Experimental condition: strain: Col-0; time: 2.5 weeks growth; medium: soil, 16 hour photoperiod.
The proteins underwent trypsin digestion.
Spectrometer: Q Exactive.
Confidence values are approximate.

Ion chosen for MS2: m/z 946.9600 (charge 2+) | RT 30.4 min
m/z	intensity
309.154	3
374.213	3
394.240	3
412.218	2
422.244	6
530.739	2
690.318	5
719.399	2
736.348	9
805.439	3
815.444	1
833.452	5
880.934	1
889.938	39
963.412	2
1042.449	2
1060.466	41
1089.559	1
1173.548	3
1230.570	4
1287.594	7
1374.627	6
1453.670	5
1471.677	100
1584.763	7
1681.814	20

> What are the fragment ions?
* 309.154 = b4
* 374.213 = y3
* 412.218 = int PSGGL
* 422.244 = b5
* 530.739 = y10++
* 690.318 = y6
* 736.348 = y15++
* 815.444 = b10-H2O
* 833.452 = b10
* 880.934 = y18-H2O++
* 889.938 = y18++
* 963.412 = y9
* 1042.449 = y10-H2O
* 1060.466 = y10
* 1173.548 = y11
* 1230.570 = y12
* 1287.594 = y13
* 1374.627 = y14
* 1453.670 = y15-H2O
* 1471.677 = y15
* 1584.763 = y16
* 1681.814 = y17

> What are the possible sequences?
1. GGPPLPSGGLPGTDNSDQAR (99%)